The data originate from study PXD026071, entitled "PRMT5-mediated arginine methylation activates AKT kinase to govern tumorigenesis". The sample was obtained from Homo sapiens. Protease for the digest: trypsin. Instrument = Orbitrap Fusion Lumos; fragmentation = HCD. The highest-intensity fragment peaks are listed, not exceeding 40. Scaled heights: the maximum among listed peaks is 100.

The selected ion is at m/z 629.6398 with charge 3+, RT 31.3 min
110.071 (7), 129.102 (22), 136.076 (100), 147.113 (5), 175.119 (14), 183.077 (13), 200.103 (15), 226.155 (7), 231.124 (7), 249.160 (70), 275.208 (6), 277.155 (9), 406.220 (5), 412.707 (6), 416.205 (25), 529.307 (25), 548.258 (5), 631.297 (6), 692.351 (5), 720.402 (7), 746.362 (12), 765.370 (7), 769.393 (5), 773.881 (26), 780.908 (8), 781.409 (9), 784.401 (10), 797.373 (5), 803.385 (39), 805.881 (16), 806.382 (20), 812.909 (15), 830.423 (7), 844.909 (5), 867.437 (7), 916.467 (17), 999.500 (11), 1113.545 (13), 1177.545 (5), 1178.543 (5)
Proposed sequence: YIAD[-18.0106]KHNM[+15.9949]LGGC[+57.0215]PKER [fairly high, 85%]
Modifications: dehydration on D4, oxidation on M8 and carbamidomethylation on C12
Formula: C80H127N25O24S2
Intensity explained: 68%
Bond coverage: 8 of 15
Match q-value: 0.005
From protein: Glutathione S-transferase class-mu 26 kDa isozyme (P08515)
Protein positions: 74-89
Stretches of unproven order: Y1-I2, A3-H6, G11-C12, P13-E15
Explained peaks:
110.071 7 immonium H
129.102 22 ?
136.076 100 immonium Y
147.113 5 ?
175.119 14 y1
183.077 13 ?
200.103 15 ?
226.155 7 internal-PK
231.124 7 ?
249.160 70 a2
275.208 6 ?
277.155 9 b2
406.220 5 ?
412.707 6 b7^2+
416.205 25 ?
529.307 25 y4
548.258 5 ?
631.297 6 ?
692.351 5 b6-H2O
720.402 7 ?
746.362 12 y6
765.370 7 ?
769.393 5 ?
773.881 26 y14-CH4SO^2+
780.908 8 ?
781.409 9 ?
784.401 10 ?
797.373 5 y14-NH3^2+
803.385 39 y7
805.881 16 y14^2+
806.382 20 y14^2+ isotope
812.909 15 ?
830.423 7 ?
844.909 5 ?
867.437 7 ?
916.467 17 y8
999.500 11 y9-CH4SO
1113.545 13 y10-CH4SO
1177.545 5 y10
1178.543 5 y10 isotope